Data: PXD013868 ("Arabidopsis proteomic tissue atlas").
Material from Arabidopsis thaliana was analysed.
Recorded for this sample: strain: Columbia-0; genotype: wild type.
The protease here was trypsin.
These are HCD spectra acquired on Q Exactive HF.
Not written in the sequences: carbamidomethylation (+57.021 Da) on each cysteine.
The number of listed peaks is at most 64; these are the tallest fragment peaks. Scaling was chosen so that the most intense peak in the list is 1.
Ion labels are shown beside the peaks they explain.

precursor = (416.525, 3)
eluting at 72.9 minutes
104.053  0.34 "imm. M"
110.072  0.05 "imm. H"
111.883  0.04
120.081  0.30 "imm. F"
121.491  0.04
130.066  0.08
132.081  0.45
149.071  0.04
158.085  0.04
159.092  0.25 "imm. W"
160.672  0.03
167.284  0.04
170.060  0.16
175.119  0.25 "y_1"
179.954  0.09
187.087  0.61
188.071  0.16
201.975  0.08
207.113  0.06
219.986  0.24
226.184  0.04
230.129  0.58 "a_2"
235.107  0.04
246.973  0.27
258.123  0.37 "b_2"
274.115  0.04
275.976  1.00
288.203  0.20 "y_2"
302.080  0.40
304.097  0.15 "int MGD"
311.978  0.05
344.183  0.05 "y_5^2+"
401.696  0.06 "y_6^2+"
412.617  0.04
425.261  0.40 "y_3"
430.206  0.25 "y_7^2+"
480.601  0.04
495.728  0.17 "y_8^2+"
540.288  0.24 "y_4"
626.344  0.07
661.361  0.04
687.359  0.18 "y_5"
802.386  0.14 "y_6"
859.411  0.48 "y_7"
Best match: AWMGDFDHIR, probability 99%
Calculated monoisotopic mass: 1246.5553 Da
Share of listed intensity explained: 52%
Bonds covered: 8 of 9
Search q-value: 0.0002
Stretches of unproven order: A1-W2